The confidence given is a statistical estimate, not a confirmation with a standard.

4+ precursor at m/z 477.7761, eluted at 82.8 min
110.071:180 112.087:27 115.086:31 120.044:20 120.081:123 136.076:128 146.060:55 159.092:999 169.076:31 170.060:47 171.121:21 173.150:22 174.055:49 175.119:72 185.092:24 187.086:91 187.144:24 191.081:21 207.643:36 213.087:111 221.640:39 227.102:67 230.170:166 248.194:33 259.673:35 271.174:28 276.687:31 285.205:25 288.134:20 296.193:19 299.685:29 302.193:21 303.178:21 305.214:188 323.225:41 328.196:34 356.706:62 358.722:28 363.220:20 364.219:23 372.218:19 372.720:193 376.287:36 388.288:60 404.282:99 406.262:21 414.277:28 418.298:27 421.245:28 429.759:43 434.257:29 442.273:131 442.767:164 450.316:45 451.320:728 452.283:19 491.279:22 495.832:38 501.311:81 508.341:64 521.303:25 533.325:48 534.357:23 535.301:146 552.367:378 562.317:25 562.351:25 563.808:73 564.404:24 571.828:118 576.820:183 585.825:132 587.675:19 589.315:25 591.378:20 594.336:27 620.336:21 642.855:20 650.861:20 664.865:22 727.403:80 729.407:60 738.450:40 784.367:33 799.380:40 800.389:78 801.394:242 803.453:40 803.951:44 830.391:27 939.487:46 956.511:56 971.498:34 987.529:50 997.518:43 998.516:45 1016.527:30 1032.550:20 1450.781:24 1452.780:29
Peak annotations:
112.087	Imm-R-NH3
159.092	Imm-W
185.092	internal PD-CO
213.087	internal PD
227.102	internal PE
259.673	b2++
276.687	y2++
288.134	internal TW
299.685	b3-NH3++
305.214	cleaved tag
372.720	b4++
421.245	b5++
451.320	y1
501.311	b2-NH3
534.357	y2-H2O
535.301	b7++
552.367	y2
576.820	b8-H2O++
585.825	b8++
727.403	b4-NH3
738.450	y3
939.487	b6-NH3
956.511	b6
Possible sequences:
- (+304.21)-GRPEPDITWTK(+304.21) - firm, 99%
Elemental formula: C74[13C]14H140N18[15N]4O24; Calculated monoisotopic mass: 1907.0762 Da; Precursor mass error: -0.5 ppm; Source protein: Titin (TTN, Q8WZ42); Protein positions: 18861-18871; Taxon: Homo sapiens; Observed mass: 1907.075 Da; Order not shown by the fragments: G1-R2, P3-E4

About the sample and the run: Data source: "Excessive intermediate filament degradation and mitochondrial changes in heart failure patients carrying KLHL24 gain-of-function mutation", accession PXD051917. Source organism: Homo sapiens. Proteins were digested with trypsin. Peptides were fragmented with HCD and the spectra were recorded on Orbitrap Exploris 480.